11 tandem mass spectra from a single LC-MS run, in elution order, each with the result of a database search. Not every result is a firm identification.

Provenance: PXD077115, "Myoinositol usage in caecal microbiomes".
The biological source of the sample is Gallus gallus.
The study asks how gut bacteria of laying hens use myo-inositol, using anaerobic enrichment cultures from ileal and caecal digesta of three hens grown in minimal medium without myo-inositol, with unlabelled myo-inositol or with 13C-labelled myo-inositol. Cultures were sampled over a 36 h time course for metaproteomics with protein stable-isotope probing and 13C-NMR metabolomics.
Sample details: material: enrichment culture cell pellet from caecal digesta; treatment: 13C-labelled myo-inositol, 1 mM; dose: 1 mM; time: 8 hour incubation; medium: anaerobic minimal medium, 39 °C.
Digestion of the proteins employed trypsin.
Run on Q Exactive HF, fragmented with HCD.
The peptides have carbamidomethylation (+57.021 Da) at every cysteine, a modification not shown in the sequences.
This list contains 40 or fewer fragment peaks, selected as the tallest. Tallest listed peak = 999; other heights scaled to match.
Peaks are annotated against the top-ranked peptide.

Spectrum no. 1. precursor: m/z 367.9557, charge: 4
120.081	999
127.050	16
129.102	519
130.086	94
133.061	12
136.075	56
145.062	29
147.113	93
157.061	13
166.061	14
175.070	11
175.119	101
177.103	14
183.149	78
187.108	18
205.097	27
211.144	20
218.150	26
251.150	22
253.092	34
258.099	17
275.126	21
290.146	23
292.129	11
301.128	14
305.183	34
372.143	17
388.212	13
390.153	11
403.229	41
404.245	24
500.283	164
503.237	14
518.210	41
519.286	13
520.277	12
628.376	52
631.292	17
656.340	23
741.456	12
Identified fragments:
y1 +R 175.12
y2 +D 290.15
y3 +L 403.23
y4 +P 500.28
y5 +K 628.38
y6 +I 741.46
b2 +IH 251.15
b3 +H 388.21
b4 +D 503.24
b5 +Q 631.29
Putative peptide: IHHDQPIKPLDR (very high)
Theoretical neutral mass: 1467.7946 Da
Error: -0.6 ppm
Protein's organism: Gallus gallus
Order taken from the database: I1-H2

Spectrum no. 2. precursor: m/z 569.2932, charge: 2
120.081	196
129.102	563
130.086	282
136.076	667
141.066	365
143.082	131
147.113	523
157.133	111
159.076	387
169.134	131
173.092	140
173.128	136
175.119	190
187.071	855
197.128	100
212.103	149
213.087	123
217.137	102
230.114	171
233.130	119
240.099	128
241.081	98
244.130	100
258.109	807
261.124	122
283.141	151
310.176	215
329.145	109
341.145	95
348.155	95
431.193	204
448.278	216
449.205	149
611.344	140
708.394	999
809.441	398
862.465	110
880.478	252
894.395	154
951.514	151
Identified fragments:
y1 +K 147.11
y2 +Y 310.18
y7 880.48
b2 +QE 258.11
y1-H2O 129.10
y1-NH3 130.09
y7-H2O 862.47
b2-H2O 240.10
b2-NH3 241.08
a2 230.11
imm. Y 136.08
Putative peptide: QEEIQTVYK (high)
Theoretical neutral mass: 1136.5714 Da
Error: +0.4 ppm
Protein's organism: Gallus gallus
Order taken from the database: Q1-E2, E3-V7

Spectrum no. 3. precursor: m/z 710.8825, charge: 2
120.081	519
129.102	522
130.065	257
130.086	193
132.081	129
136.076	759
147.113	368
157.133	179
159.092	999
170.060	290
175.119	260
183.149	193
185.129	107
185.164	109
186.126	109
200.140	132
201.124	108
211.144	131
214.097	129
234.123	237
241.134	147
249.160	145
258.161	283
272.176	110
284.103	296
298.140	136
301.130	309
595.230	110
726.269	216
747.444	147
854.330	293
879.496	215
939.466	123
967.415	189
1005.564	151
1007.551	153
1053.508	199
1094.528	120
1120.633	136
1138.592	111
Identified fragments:
y1 +K 147.11
y7 879.50
y8 +Q 1007.55
y9 +I 1120.63
b2 +WN 301.13
y1-H2O 129.10
y1-NH3 130.09
b2-NH3 284.10
imm. Y 136.08
imm. W 159.09
Putative peptide: WNIQYNQLTLK (high)
Theoretical neutral mass: 1419.7510 Da
Error: -0.4 ppm
Order taken from the database: W1-N2, Y5-L10

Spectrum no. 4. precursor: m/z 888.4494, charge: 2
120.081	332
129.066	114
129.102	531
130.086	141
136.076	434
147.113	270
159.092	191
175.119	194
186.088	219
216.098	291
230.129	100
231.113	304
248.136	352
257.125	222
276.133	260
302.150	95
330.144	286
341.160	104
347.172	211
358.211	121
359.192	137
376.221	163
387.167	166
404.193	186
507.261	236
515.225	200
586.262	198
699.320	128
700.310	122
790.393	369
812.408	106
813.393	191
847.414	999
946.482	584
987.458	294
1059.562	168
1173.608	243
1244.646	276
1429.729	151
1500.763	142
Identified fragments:
y1 +K 147.11
y3 +QT 376.22
y4 +M 507.26
y6 +PW 790.39
y7 +G 847.41
y8 +V 946.48
y9 +I 1059.56
y10 +N 1173.61
y11 +A 1244.65
y13 +GQ 1429.73
y14 +A 1500.76
b2 +QF 276.13
b3 +A 347.17
b4 +G 404.19
y1-H2O 129.10
y1-NH3 130.09
y3-H2O 358.21
y3-NH3 359.19
b3-NH3 330.14
b4-NH3 387.17
b5-NH3 515.23
b6-NH3 586.26
b7-H2O 699.32
b7-NH3 700.31
b8-H2O 812.41
b8-NH3 813.39
internal AG 129.07
internal GQ 186.09
internal AGQ 257.13
internal GPW 341.16
imm. F 120.08
imm. W 159.09
Putative peptide: QFAGQANIVGPWMQTK (very high)
Theoretical neutral mass: 1774.8825 Da
Error: +1.0 ppm
Protein's organism: Gallus gallus
Order taken from the database: Q1-F2, P11-W12, Q14-T15

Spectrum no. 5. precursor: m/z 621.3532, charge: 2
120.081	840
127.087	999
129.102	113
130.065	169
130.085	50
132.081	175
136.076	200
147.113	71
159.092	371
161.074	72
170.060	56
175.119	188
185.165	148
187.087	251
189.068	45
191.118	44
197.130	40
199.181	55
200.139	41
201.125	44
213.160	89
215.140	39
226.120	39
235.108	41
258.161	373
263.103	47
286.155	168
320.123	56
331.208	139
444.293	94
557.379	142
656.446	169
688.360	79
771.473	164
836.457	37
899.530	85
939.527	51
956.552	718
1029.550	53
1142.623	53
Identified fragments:
y1 +R 175.12
y3 +GV 331.21
y4 +L 444.29
y5 +L 557.38
y6 +V 656.45
y7 +D 771.47
y8 +Q 899.53
y9 +G 956.55
y10 +W 1142.62
b2 +VW 286.16
y9-NH3 939.53
a2 258.16
internal VL-CO 185.17
internal VL 213.16
imm. W 159.09
Putative peptide: VWGQDVLLGVR (very high)
Theoretical neutral mass: 1240.6928 Da
Error: -0.8 ppm
Protein's organism: Gallus gallus
Order taken from the database: G9-V10

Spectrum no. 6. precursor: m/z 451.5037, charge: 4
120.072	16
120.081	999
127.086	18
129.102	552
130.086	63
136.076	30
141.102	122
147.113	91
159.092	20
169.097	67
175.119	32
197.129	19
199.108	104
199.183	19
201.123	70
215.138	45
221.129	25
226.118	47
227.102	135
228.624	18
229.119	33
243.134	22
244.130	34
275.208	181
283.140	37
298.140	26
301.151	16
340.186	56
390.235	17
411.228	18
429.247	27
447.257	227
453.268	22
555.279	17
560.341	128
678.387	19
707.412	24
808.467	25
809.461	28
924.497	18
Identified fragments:
y1 +K 147.11
y2 +K 275.21
y3 +D 390.24
y4 +G 447.26
y5 +L 560.34
y6 +F 707.41
b2 +AP 169.10
b3 +E 298.14
b4 +L 411.23
y1-H2O 129.10
y1-NH3 130.09
y4-H2O 429.25
a2 141.10
internal PE-CO 199.11
internal DL-CO 201.12
internal EL-CO 215.14
internal PE 227.10
internal DL 229.12
internal EL 243.13
internal KD 244.13
internal GDK 301.15
internal PEL 340.19
internal PELL 453.27
imm. F 120.08
Putative peptide: APELLKDLDTFLGDKK (very high)
Theoretical neutral mass: 1801.9826 Da
Error: +1.7 ppm
Protein's organism: Gallus gallus
Order taken from the database: A1-P2, L5-T10

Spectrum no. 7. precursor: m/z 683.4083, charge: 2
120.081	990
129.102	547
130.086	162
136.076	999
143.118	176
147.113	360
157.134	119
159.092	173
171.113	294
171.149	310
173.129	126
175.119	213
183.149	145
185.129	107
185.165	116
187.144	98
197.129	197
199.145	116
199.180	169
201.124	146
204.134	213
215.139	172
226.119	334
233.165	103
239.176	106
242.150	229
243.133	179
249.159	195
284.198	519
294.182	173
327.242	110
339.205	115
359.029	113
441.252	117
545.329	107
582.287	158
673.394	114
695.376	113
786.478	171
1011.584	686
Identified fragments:
y1 +K 147.11
y2 +G 204.13
y5 +DLL 545.33
y6 +Q 673.39
y7 +I 786.48
y9 +PQ 1011.58
b2 +LG 171.11
b3 +L 284.20
y1-H2O 129.10
y1-NH3 130.09
a2 143.12
internal GLA 242.15
internal PQI 339.21
internal PQIQD 582.29
internal PQIQDL 695.38
Putative peptide: LGLAPQIQDLLGK (very high)
Theoretical neutral mass: 1364.8028 Da
Error: -0.5 ppm
Protein's organism: Gallus gallus
Order taken from the database: L1-G2, P5-Q6, D9-L11

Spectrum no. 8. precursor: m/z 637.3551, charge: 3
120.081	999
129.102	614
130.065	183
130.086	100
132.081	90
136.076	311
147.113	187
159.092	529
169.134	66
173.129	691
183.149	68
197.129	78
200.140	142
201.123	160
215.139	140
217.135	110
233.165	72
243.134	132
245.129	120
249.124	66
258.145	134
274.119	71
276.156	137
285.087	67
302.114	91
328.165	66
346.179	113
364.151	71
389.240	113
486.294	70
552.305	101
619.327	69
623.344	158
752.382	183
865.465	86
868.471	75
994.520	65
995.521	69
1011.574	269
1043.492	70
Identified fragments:
y1 +K 147.11
b2 +TL 215.14
b7 868.47
y1-H2O 129.10
y1-NH3 130.09
y2-NH3 258.15
b2-H2O 197.13
imm. F 120.08
Putative peptide: TLHFIQQLAQDLVQQK (low)

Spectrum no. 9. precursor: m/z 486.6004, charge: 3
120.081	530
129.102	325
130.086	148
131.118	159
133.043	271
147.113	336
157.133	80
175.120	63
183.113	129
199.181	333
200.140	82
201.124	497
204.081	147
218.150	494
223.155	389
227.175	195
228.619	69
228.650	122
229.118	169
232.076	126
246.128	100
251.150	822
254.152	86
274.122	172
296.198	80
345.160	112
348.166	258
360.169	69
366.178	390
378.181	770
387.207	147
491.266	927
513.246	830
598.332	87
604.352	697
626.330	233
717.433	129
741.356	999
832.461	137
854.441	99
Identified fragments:
y1 +K 147.11
y2 +A 218.15
y3 +C 378.18
y4 +L 491.27
y5 +L 604.35
y6 +I 717.43
y7 +D 832.46
b2 +HL 251.15
b3 +D 366.18
b4 +F 513.25
b5 +L 626.33
b6 +D 741.36
b7 +I 854.44
y1-H2O 129.10
y1-NH3 130.09
y2-H2O 200.14
y2-NH3 201.12
y3-H2O 360.17
b3-H2O 348.17
a2 223.16
a5 598.33
internal IL-CO 199.18
internal CA-CO 204.08
internal IL 227.18
internal LD 229.12
internal CA 232.08
internal LC-CO 246.13
internal LC 274.12
internal LCA 345.16
internal LLC 387.21
imm. F 120.08
imm. C(cam) 133.04
Putative peptide: HLDFLDILLCAK (very high)
Theoretical neutral mass: 1456.7748 Da
Error: +3.1 ppm
Protein's organism: Gallus gallus
Order taken from the database: H1-L2

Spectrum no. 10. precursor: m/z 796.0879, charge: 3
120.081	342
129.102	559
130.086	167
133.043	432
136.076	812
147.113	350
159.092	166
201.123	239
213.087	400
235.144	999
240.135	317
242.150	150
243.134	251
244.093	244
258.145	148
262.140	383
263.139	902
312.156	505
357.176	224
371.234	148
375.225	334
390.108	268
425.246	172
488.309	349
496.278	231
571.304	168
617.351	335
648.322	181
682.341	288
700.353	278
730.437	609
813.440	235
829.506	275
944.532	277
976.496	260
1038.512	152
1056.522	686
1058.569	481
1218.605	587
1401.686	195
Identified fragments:
y1 +K 147.11
y3 +VE 375.23
y6 +ASD 648.32
y9 +SQL 976.50
y1-H2O 129.10
y1-NH3 130.09
y2-H2O 258.15
imm. W 159.09
Putative peptide: QSPLVSAWSEVLISQLASDVEK (low)

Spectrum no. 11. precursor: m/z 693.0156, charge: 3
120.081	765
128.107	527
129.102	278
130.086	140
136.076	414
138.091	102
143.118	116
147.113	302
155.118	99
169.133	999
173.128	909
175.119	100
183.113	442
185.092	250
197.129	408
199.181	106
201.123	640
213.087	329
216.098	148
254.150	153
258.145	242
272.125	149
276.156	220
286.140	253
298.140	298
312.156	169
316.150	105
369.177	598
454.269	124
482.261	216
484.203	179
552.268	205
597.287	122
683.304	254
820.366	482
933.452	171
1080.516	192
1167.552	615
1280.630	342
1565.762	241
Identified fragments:
y1 +K 147.11
y2 +E 276.16
y4 +FE 552.27
y5 +M 683.30
y6 +H 820.37
y7 +I 933.45
y8 +F 1080.52
y9 +S 1167.55
y10 +I 1280.63
y13 +GDI 1565.76
b2 +VT 201.12
b3 +D 316.15
y1-H2O 129.10
y1-NH3 130.09
y2-H2O 258.15
b2-H2O 183.11
b3-H2O 298.14
a2 173.13
internal PV-CO 169.13
internal DP-CO 185.09
internal PV 197.13
internal DP 213.09
internal PVG 254.15
internal VGD 272.13
internal GDI 286.14
internal DPV 312.16
internal DPVG 369.18
internal PVGDI 482.26
imm. F 120.08
Putative peptide: VTDPVGDIISFIHMFEEK (very high)
Theoretical neutral mass: 2076.0238 Da
Error: +0.6 ppm
Protein's organism: Gallus gallus
Order taken from the database: V1-T2, P4-V5, G6-I8, F15-E16